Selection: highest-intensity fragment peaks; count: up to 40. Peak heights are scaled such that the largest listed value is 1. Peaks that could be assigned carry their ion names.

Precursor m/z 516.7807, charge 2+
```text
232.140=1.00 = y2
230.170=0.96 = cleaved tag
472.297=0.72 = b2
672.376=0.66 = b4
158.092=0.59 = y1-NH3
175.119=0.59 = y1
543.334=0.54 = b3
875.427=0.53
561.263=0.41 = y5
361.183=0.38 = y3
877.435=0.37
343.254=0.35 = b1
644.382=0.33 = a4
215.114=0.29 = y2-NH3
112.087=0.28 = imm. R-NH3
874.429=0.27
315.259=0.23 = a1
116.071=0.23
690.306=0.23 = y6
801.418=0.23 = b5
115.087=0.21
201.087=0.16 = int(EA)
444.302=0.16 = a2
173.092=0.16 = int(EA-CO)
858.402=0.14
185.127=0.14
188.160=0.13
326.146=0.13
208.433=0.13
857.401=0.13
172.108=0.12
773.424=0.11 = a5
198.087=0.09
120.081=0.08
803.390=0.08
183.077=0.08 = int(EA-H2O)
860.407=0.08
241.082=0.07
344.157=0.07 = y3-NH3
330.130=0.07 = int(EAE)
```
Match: [TMT6plex]-LEAEEGR (almost certain, 99%)
Chemical formula: C40[13C]4H74N11[15N]O16
Error: +1.8 ppm
Matched intensity: 75%
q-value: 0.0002
Protein match: Ladinin-1 (LAD1, O00515)
Residues whose order the peaks leave open: none

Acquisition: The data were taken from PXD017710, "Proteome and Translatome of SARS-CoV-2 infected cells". The sample was sourced from Homo sapiens. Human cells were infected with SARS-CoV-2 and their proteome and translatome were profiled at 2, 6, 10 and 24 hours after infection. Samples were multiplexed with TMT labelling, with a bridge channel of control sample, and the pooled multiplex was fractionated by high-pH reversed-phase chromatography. Sample details: run type: fraction series; material: cells; fraction: 1. Protease for the digest: trypsin. Run on Q Exactive HF, fragmented with HCD.